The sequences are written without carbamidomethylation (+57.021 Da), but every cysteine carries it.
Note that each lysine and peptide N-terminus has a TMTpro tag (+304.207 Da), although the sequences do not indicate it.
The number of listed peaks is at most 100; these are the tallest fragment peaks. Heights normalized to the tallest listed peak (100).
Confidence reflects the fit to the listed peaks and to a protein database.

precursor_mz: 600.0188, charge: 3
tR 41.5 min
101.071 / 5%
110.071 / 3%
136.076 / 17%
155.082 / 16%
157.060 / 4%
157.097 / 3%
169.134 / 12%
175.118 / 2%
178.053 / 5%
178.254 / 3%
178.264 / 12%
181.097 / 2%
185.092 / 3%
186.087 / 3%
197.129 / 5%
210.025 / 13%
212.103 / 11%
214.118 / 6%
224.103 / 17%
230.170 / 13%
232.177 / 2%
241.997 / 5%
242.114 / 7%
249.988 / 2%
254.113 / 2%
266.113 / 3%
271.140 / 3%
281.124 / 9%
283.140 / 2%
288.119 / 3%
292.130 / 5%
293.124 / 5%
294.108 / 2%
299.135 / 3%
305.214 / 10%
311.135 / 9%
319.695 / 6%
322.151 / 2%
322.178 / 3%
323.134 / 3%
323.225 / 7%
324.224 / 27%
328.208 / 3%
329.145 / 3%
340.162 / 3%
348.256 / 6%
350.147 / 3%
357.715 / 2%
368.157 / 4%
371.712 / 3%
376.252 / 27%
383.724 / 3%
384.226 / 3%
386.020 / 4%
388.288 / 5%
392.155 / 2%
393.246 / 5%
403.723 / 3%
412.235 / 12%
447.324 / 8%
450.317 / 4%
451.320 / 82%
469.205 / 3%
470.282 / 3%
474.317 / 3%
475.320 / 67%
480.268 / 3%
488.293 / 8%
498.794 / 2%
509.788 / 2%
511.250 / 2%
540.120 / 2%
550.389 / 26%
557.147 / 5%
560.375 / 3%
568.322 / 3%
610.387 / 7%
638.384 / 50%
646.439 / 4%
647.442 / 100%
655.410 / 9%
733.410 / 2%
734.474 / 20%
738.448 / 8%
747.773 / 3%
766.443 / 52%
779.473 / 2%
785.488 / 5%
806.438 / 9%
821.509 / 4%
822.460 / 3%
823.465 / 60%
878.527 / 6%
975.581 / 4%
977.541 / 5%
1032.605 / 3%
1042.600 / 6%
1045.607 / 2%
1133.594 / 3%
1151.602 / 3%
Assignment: AVYQGPGSSPVK
Probability: 99%
Mods: only the fixed ones
Elemental formula: C69[13C]14H134N16[15N]4O23
Monoisotopic mass: 1797.0282 Da
Precursor mass error: +3.6 ppm
Explained intensity: 74%
Bonds covered: 11 of 11
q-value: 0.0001
Protein match: Catechol O-methyltransferase (Comt, O88587)
Protein positions: 253-264
Protein's organism: Mus musculus
Fragment ions:
- 647.442: y3
- 451.320: y1
- 475.320: b2
- 823.465: b5
- 766.443: b4
- 638.384: b3
- 376.252: b1
- 324.224: y3^2
- 550.389: y2
- 734.474: y4
- 136.076: Imm-Y
- 224.103: int. PGS-H2O
- 155.082: int. GP
- 169.134: int. PV-CO
- 212.103: int. GPG
- 305.214: tag ion
- 806.438: b5-NH3
- 738.448: a4
- 488.293: y7^2
- 447.324: a2
- 242.114: int. PGS
- 610.387: a3
- 878.527: y6
- 348.256: a1
- 977.541: b7
- 292.130: int. YQ
- 197.129: int. PV
- 101.071: Imm-Q
- 821.509: y5
- 975.581: y7
- 1133.594: b9-H2O
- 299.135: int. GPGS
- 186.087: int. QG
- 185.092: int. SP
- 329.145: int. PGSS
- 157.097: int. SP-CO
- 1032.605: y8
- 1151.602: b9
- 340.162: int. QGPG
- 283.140: int. QGP

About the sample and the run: The sample material stems from Mus musculus. Sample details: material: heart. Digestion was done with trypsin. Acquisition: HCD on Orbitrap Fusion Lumos.